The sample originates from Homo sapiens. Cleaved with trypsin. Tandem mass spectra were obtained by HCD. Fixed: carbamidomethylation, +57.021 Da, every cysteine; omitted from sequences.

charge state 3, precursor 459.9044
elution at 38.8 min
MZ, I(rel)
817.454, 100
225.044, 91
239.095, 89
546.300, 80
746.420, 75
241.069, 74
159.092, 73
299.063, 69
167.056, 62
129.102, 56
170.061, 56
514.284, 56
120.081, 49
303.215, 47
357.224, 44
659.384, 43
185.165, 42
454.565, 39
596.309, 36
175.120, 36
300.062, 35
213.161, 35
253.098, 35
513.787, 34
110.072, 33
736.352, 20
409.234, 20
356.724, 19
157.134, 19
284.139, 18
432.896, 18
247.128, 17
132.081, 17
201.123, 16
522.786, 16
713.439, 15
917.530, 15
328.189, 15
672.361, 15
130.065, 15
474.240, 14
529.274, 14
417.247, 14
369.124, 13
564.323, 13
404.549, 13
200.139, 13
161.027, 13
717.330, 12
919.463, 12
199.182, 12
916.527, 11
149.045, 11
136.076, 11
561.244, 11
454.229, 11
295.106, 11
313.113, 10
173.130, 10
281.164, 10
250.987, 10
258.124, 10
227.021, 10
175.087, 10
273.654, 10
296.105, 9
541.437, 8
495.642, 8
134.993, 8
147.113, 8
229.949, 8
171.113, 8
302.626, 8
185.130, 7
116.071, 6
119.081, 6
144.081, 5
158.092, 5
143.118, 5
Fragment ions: y1 +R (175.120); y2 +K (303.215); y4 +NE (546.300); y4^2 (273.654); y5 +L (659.384); y6 +S (746.420); y7 +A (817.454); y7^2 (409.234); y8 +V (916.527); y9^2 +Q (522.786); y10^2 +M(ox) (596.309); b4 (561.244); y1-NH3 (158.092); y4-NH3 (529.274); y9-H2O^2 (513.787); y9-NH3^2 (514.284); p-NH3^3 (454.229); imm. W (159.092)
Interpretation: WM(ox)QVASLNEKR
Chance of being right: 0.99
PTMs: oxidation on M2
Stretches of unproven order: N8-E9